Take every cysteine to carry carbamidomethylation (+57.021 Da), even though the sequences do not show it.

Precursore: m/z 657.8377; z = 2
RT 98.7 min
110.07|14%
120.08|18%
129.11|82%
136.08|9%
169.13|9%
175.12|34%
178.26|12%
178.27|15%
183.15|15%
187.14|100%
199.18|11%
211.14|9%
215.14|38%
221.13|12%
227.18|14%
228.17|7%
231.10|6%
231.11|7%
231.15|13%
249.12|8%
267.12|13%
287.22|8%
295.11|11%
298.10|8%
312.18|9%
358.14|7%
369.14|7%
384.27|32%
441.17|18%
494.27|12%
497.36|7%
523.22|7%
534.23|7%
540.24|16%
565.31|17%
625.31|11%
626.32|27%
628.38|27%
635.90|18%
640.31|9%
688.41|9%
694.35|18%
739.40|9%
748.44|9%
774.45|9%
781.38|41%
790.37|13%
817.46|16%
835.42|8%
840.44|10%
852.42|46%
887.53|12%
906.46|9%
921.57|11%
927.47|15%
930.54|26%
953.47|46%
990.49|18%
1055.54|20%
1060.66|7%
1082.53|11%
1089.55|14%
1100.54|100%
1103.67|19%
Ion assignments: 175.12 y_1+; 494.27 y_4+; 565.31 y_5+; 694.35 y_6+; 781.38 y_7+; 852.42 y_8+; 953.47 y_9+; 1100.54 y_10+; 215.14 b_2+; 1082.53 y_10-H2O+; 187.14 a_2+; 221.13 int FT-CO; 231.11 int FT-H2O; 249.12 int FT; 120.08 imm. F; 136.08 imm. Y
Peptide: TIFTASEAGVYR
Estimated confidence: 99%
Theoretical neutral mass: 1313.6616 Da; Precursor mass error: -0.5 ppm; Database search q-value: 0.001; From protein: Beta-D-glucoside glucohydrolase (RHE_PD00043, Q8KKX3); Protein positions: 437-448; Measured neutral mass: 1313.661 Da

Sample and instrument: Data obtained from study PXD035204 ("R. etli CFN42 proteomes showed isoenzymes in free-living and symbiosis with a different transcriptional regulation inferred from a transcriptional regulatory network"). The sample was prepared from Rhizobium etli CFN 42. Recorded for this sample: strain: CFN42; material: free-living cells; setting: free-living culture; time: 6 h growth; medium: minimal medium with ammonium chloride and succinate. Digestion: trypsin. MS/MS on LTQ, fragmentation by HCD.